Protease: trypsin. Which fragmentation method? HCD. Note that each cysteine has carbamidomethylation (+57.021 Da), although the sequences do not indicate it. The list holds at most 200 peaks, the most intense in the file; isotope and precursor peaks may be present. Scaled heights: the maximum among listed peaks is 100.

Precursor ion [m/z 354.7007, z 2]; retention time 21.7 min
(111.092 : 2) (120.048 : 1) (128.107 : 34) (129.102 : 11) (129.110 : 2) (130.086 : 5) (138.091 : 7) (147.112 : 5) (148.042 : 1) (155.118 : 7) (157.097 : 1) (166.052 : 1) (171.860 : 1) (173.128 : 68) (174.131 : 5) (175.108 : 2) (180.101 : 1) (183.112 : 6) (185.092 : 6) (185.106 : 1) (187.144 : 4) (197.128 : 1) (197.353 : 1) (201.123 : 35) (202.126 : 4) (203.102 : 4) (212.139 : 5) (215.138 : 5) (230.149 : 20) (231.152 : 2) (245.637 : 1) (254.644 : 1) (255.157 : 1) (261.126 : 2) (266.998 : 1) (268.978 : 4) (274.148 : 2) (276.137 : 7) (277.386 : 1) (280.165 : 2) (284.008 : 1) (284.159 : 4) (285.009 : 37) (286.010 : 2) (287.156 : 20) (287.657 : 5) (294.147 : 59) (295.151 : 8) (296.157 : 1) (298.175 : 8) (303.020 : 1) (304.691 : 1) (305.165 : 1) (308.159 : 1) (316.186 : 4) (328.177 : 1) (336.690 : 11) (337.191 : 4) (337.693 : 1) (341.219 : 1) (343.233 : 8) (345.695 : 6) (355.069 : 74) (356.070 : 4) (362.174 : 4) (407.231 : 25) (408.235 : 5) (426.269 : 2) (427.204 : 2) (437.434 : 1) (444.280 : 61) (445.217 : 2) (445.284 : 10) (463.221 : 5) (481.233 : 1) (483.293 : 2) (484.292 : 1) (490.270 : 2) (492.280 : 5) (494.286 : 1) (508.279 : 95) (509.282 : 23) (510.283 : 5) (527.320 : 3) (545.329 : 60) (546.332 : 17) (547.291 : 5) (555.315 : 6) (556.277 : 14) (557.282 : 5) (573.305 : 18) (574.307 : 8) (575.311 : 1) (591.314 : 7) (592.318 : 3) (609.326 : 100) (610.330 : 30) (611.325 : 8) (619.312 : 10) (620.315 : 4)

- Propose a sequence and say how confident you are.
  VTTLM[Oxidation]K (confident)

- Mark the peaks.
  y_5 609.326; y_4 508.279; a_2 173.128; y_4-64 444.280; y_5-64 545.329; y_2 294.147; b_2 201.123; y_5 13C 610.330; y_3 407.231; y_4 13C 509.282; y_2-64 230.149; y_5-64 13C 546.332; y_1-18 129.102; y_4-64 13C 445.284; internal TTL-18 298.175; y_2 13C 295.151; y_3-64 343.233; y_5-18 591.314; y_2-18 276.137; prec-18^2+ 345.695; internal TT-18 185.092; b_2-18 183.112; y_3 13C 408.235; internal TTLM[Oxidation] 463.221; y_1-17 130.086; a_2 13C 174.131; internal TL 215.138; y_1 147.112; y_4 13C2 510.283; internal TTL 316.186; internal TL-28 187.144; b_3-18 284.159; internal TT 203.102; internal TLM[Oxidation] 362.174; b_2 13C 202.126; y_5-18 13C 592.318; internal LM[Oxidation] 261.126; y_4-18 490.270; y_2-64 13C 231.152; internal TT-28 175.108; y_2 13C2 296.157; y_4-18^2+ 245.637; y_5^2+ 305.165; internal TL-18 197.128; y_4^2+ 254.644

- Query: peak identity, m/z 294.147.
  The identity of the m/z 294.147 peak is y_2: the last 2 residues (MK), charge 1+.